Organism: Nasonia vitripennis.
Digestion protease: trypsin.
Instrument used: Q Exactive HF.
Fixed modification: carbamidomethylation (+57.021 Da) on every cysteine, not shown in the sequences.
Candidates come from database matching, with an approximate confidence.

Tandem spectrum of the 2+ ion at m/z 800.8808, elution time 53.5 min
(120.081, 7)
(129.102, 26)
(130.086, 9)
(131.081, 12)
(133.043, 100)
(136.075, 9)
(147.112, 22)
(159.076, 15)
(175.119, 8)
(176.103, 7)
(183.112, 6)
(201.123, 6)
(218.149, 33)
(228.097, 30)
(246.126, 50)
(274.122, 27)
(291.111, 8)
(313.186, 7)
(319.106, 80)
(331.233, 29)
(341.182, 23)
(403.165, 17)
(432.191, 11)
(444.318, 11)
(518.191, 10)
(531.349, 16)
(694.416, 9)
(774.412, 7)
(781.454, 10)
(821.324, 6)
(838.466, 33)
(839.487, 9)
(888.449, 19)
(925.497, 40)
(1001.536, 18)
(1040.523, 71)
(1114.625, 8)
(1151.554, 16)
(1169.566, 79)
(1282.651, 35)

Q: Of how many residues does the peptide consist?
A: Residues: 15.

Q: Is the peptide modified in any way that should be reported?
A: The answer is no.

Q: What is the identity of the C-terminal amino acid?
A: The residue is lysine (K).

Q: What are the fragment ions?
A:
ion	m/z
imm(C(cam))	133.043
b3	319.106
y11	1169.566
y10	1040.523
internal CL-CO	246.126
y9	925.497
y12	1282.651
y2	218.149
y8	838.466
y3	331.233
internal CL	274.122
y1-H2O	129.102
y1	147.112
internal CLE	403.165
y5	531.349
y11-H2O	1151.554
b2	159.076
a2	131.081
b4	432.191
y4	444.318
internal CLED	518.191
y6	694.416
imm(Y)	136.075
y1-NH3	130.086
a3	291.111
y2-NH3	201.123

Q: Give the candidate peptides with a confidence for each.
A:
* SACLEDSGSYSIIAK (confidence 99%)

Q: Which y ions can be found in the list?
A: y1, y2, y3, y4, y5, y6, y8, y9, y10, y11 and y12.

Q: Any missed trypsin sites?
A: None.

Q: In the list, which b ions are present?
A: b2, b3 and b4.